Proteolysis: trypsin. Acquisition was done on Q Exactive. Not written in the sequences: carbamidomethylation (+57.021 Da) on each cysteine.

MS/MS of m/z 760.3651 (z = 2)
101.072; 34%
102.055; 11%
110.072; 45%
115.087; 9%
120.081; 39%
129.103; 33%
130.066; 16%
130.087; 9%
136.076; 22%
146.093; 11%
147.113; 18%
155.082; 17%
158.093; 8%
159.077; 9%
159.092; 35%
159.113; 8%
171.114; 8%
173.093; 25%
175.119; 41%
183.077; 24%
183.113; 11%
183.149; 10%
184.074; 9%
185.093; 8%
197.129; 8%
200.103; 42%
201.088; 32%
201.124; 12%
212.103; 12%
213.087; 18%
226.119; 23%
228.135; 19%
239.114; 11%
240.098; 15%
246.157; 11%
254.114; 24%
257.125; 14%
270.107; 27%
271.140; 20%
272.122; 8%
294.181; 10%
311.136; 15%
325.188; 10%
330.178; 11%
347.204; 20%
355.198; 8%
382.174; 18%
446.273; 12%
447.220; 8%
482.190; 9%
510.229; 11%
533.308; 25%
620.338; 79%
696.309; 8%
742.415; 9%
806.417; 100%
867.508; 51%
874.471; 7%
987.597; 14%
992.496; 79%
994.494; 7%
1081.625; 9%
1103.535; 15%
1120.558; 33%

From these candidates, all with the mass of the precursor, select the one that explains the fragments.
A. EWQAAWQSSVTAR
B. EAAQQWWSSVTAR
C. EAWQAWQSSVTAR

EAAQQWWSSVTAR, candidate B. The number of matched b and y ions is 6 for A, 11 for B and 7 for C.

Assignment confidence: 0.99
Assigned peaks: 806.417 y7, 620.338 y6, 992.496 y8, 200.103 internal AQ, 175.119 y1, 159.092 immonium W, 101.072 immonium Q, 1120.558 y9, 201.088 b2, 533.308 y5, 173.093 a2, 254.114 b3-18, 183.077 b2-18, 347.204 y3, 271.140 internal AAQ, 382.174 b4-18, 1103.535 y9-17, 257.125 internal QQ, 201.124 internal VT, 446.273 y4, 330.178 y3-17, 183.113 internal VT-18, 510.229 b5-18, 246.157 y2, 102.055 a1, 696.309 b6-18, 272.122 b3, 158.093 y1-17